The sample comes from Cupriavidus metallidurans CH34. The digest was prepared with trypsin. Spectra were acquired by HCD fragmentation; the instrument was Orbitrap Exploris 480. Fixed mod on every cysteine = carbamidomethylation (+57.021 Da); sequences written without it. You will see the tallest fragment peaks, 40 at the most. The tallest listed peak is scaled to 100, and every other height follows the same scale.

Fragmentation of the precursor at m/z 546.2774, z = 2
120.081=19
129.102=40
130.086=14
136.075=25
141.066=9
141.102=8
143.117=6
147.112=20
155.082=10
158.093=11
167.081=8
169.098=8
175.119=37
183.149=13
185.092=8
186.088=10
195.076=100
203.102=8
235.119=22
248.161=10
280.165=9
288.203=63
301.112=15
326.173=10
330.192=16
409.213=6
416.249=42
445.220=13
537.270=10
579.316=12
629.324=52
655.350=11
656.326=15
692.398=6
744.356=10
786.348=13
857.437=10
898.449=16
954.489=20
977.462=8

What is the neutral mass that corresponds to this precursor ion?
From (m/z − 1.00728) × 2 we get 1090.540 Da.

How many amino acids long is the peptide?
Residue count: 9.

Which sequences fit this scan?
1. HPLDPEDLR (prob. 99%)

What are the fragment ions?
175.119: y1+, 288.203: y2+, 629.324: y5+, 744.356: y6+, 857.437: y7+, 954.489: y8+, 235.119: b2+, 158.093: y1-NH3+, 330.192: b3-H2O+, 445.220: b4-H2O+, 786.348: b7-H2O+, 537.270: p-H2O++, 326.173: internal PLD
Looks chimeric with: ANDVLYPATK/2 at m/z 546.29, with 147.112: y1+, 186.088: b2+, 248.161: y2+, 301.112: b3+, 416.249: y4+, 579.316: y5+, 692.398: y6+